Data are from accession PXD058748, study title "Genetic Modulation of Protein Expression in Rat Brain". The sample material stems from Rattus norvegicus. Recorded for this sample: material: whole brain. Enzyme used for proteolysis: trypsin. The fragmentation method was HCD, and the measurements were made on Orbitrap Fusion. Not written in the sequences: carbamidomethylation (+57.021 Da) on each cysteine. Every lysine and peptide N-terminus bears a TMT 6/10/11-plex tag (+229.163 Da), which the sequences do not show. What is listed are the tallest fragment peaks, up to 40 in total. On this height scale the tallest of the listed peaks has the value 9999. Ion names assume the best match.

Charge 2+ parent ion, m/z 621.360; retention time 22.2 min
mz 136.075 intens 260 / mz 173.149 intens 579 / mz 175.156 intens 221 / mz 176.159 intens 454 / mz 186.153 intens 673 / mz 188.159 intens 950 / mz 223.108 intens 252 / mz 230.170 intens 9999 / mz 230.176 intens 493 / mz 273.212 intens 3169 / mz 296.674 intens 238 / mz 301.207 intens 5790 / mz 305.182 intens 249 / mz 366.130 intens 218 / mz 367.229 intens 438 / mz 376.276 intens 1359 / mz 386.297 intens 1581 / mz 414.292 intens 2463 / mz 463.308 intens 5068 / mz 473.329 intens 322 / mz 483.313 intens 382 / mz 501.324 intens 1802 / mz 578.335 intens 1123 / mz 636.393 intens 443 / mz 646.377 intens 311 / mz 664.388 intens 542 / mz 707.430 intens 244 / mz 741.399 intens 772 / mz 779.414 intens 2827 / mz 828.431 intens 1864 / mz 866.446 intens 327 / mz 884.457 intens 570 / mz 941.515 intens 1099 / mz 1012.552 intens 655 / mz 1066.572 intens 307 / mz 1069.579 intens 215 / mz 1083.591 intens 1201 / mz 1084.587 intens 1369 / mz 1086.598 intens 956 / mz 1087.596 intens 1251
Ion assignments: 376.276 = y1+ +K, 463.308 = y2+ +S, 578.335 = y3+ +D, 741.399 = y4+ +Y, 828.431 = y5+ +S, 941.515 = y6+ +I, 301.207 = b1+ +A, 414.292 = b2+ +I, 501.324 = b3+ +S, 664.388 = b4+ +Y, 779.414 = b5+ +D, 866.446 = b6+ +S, 483.313 = b3-H2O+, 646.377 = b4-H2O+, 273.212 = a1+, 386.297 = a2+, 473.329 = a3+, 636.393 = a4+, 366.130 = internal SYD, 136.075 = imm(Y), 230.170 = cleaved tag
Ranking:
  AISYDSK, near certain
Modifications: only the fixed ones | Chemical formula: C50[13C]8H94N10[15N]2O17 | Explained intensity: 79% | Cleavages seen: 6 of 6 | Neutral mass: 1240.705 Da | Residues the ladder does not order: none